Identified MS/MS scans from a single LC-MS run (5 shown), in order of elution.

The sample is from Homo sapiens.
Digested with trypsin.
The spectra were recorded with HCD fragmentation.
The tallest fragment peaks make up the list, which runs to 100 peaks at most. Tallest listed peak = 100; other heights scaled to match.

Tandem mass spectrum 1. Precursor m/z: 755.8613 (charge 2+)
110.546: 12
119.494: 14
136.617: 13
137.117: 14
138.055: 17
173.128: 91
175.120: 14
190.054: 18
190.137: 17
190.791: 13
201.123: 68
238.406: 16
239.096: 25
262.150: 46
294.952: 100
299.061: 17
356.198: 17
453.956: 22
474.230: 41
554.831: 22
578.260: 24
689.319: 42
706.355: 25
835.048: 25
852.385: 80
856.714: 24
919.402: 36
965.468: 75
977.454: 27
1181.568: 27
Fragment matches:
mz,ion
175.12,y1 +R
262.15,y2 +S
474.23,y4 +PD
689.32,y6 +TN
852.39,y7 +Y
965.47,y8 +L
201.12,b2 +TV
173.13,a2
Leading candidate: TVESQLYTNPDSR at M+1
Conf.: 90%

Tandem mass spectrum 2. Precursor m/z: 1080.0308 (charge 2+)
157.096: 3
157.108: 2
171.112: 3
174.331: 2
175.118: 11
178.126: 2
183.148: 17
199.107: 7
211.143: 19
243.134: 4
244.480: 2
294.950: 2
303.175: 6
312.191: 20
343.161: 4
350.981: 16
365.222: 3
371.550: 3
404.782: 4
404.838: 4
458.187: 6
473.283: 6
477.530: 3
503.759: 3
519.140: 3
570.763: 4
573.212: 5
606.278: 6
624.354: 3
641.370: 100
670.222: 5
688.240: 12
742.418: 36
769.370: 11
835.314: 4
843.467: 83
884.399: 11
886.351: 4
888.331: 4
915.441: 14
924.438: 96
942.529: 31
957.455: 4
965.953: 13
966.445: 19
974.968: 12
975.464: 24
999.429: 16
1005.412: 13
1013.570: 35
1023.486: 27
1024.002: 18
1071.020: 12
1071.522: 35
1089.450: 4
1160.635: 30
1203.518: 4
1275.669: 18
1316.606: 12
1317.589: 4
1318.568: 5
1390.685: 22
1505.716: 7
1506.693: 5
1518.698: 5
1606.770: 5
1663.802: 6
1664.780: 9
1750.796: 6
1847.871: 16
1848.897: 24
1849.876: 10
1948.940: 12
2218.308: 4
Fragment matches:
mz,ion
175.12,y1 +R
303.18,y2 +Q
473.28,y4 +GI
641.37,y6 +PA
742.42,y7 +T
843.47,y8 +T
942.53,y9 +V
1013.57,y10 +A
1160.64,y11 +F
1275.67,y12 +D
1390.69,y13 +D
1505.72,y14 +D
1606.77,y15 +T
1663.80,y16 +G
1750.80,y17 +S
1847.87,y18 +P
924.44,y18 2+
1948.94,y19 +T
974.97,y19 2+
1023.49,y20 2+ +P
211.14,b2 +LP
312.19,b3 +T
769.37,b8
884.40,b9 +D
999.43,b10 +D
1316.61,b13 +FAV
1518.70,b15 +TT
157.11,y1-H2O
624.35,y6-NH3
915.44,y18-H2O 2+
965.95,y19-H2O 2+
966.45,y19-NH3 2+
183.15,a2
1071.02,parent-H2O 2+
1071.52,parent-NH3 2+
171.11,int. AV
199.11,int. PT
343.16,int. TPSG
458.19,int. PSGTD
573.21,int. PSGTDD
975.46,y19 2+ isotope
Leading candidate: LPTPSGTDDDFAVTTPAGIQR
Conf.: 99%

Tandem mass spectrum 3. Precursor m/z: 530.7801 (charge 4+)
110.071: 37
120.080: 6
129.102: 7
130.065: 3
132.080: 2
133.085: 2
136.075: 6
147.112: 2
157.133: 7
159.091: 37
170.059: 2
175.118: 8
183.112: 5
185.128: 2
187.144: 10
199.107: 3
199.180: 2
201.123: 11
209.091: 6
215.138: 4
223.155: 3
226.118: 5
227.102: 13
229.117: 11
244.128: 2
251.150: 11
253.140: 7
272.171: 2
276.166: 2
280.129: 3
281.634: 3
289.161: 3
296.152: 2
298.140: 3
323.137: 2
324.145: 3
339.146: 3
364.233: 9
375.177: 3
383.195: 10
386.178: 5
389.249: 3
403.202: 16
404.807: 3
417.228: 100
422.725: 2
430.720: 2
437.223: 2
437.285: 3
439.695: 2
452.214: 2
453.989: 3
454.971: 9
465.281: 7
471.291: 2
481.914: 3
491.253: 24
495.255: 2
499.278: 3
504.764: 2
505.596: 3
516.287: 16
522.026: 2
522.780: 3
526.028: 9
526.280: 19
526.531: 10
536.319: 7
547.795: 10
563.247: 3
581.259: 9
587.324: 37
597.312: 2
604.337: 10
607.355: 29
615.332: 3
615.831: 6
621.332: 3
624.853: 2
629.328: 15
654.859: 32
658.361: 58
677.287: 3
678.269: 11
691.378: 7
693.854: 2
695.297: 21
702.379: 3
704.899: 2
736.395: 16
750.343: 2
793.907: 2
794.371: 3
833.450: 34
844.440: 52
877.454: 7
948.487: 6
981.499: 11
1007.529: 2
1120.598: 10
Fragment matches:
mz,ion
175.12,y1 +R
289.16,y2 +N
403.20,y3 +N
516.29,y4 +I
587.32,y5 +A
658.36,y6 +A
844.44,y7 +W
422.73,y7 2+
981.50,y8 +H
491.25,y8 2+
547.80,y9 2+ +L
604.34,y10 2+ +L
654.86,y11 2+ +T
226.12,b2 +QP
386.18,y3-NH3
209.09,b2-NH3
323.14,b3-H2O
452.21,b4-NH3
581.26,b5-NH3
695.30,b6-NH3
794.37,b7-NH3
1120.60,b10-H2O
629.33,b11-H2O 2+
793.91,b14-NH3 2+
526.03,parent-H2O 4+
157.13,int. AI-CO
183.11,int. VT-H2O
185.13,int. AI
187.14,int. TL-CO
201.12,int. VT
215.14,int. TL
223.16,int. LH-CO
244.13,int. DK
251.15,int. LH
296.15,int. HW-CO
324.15,int. HW
364.23,int. LLH
465.28,int. TLLH
110.07,imm. H
159.09,imm. W
526.28,parent-H2O 4+ isotope
526.53,parent-H2O 4+ 2nd isotope
Leading candidate: QPDKENVTLLHWAAINNR at M+1
Conf.: 90%

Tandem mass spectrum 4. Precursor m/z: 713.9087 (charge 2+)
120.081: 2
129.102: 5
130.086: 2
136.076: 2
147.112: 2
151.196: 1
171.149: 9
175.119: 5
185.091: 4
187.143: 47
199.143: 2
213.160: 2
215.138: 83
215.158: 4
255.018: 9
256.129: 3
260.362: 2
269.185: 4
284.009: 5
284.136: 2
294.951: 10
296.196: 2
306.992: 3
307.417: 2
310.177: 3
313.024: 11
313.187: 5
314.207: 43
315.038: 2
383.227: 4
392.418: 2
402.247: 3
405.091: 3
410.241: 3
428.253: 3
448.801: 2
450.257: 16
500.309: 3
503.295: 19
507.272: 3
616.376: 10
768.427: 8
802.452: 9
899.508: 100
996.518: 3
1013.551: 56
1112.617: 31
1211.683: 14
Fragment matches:
mz,ion
175.12,y1 +R
402.25,y3 +QV
503.30,y4 +T
616.38,y5 +L
802.45,y6 +W
899.51,y7 +P
450.26,y7 2+
1013.55,y8 +N
1112.62,y9 +V
1211.68,y10 +V
215.14,b2 +TL
314.21,b3 +V
996.52,y8-NH3
296.20,b3-H2O
187.14,a2
171.15,int. VV-CO
199.14,int. VV
213.16,int. LV
284.14,int. PW
313.19,int. VVN
410.24,int. VVNP
Leading candidate: TLVVNPWLTQVR at M+1
Conf.: 90%

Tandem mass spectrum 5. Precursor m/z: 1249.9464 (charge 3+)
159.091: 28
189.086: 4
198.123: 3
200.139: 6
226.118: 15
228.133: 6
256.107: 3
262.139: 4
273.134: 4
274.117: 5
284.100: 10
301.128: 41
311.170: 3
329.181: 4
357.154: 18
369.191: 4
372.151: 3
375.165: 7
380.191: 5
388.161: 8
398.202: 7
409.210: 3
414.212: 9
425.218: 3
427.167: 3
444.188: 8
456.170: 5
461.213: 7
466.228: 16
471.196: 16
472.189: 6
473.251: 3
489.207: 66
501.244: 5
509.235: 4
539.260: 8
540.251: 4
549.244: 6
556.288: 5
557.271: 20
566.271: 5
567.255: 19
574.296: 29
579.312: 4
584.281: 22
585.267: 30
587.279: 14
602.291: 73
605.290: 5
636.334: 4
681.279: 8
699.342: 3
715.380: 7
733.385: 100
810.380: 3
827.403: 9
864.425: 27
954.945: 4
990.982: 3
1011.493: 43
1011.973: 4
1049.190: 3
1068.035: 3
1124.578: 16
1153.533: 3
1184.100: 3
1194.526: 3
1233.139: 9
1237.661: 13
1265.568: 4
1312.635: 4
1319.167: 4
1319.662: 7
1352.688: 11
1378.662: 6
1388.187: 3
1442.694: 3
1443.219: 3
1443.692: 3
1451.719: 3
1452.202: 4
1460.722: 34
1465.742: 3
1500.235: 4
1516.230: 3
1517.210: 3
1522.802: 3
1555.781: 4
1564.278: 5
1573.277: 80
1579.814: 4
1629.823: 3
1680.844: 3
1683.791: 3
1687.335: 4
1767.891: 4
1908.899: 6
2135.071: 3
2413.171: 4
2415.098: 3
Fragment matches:
mz,ion
262.14,y2 +DK
409.21,y3 +F
466.23,y4 +G
579.31,y5 +L
636.33,y6 +G
733.39,y7 +P
864.43,y8 +M
1011.49,y9 +F
1124.58,y10 +I
1237.66,y11 +L
1352.69,y12 +D
1522.80,y14 +GL
1579.81,y15 +G
1767.89,y17 +ST
1233.14,y23 2+
1319.17,y25 2+ +GD
1460.72,y28 2+ +PGE
1573.28,y30 2+ +PQ
1629.82,y31 2+ +I
189.09,b2 +TS
375.17,b3 +W
489.21,b4 +N
602.29,b5 +I
699.34,b6 +P
827.40,b7 +Q
715.38,y7-H2O
1451.72,y28-H2O 2+
1452.20,y28-NH3 2+
1516.23,y29-NH3 2+
1564.28,y30-H2O 2+
357.15,b3-H2O
471.20,b4-H2O
584.28,b5-H2O
585.27,b5-NH3
810.38,b7-NH3
461.21,a4
574.30,a5
198.12,int. PQ-CO
200.14,int. NI-CO
226.12,int. PQ
228.13,int. NI
256.11,int. SW-H2O
273.13,int. WN-CO
274.12,int. SW
301.13,int. WN
329.18,int. TGGL
380.19,int. PQPG
388.16,int. SWN
414.21,int. WNI
456.17,int. PGEGD
501.24,int. SWNI
509.24,int. PQPGE
587.28,int. PGLGFD
159.09,imm. W
1319.66,y25 2+ isotope
Leading candidate: TSWNIPQPGEGDVREEALSTGGLDLIFMPGLGFDK at M+1
Conf.: 90%